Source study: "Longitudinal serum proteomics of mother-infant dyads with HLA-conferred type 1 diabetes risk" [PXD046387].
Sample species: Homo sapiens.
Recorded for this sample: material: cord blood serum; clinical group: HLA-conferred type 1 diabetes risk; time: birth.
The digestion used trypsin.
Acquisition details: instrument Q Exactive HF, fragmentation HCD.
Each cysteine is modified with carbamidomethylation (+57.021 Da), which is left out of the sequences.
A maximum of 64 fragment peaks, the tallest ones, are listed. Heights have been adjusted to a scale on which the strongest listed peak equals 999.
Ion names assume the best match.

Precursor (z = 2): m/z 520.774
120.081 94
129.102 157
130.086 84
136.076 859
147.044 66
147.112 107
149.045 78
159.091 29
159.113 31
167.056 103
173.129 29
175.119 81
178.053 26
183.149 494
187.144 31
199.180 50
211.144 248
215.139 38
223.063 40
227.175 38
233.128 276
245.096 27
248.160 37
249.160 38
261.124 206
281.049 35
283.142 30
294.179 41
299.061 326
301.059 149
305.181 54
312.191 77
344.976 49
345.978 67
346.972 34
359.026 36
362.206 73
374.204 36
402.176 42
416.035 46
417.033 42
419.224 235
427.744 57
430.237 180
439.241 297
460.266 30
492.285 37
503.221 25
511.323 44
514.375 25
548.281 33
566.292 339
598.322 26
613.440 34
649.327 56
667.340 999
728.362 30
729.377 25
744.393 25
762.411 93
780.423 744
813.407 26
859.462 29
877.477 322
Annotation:
- y1, 147.112
- y2, 248.160
- y3, 305.181
- y4, 362.206
- y5, 419.224
- y6, 566.292
- y7, 667.340
- b2, 211.144
- b3, 374.204
- y1-H2O, 129.102
- y1-NH3, 130.086
- y6-H2O, 548.281
- y7-H2O, 649.327
- a2, 183.149
- internal PY-CO, 233.128
- internal PY, 261.124
- F immonium, 120.081
- Y immonium, 136.076
Proposed peptides:
* LPYTFGGGTK, confident, 99%
Calculated monoisotopic mass: 1039.5338 Da | Matched intensity: 54% | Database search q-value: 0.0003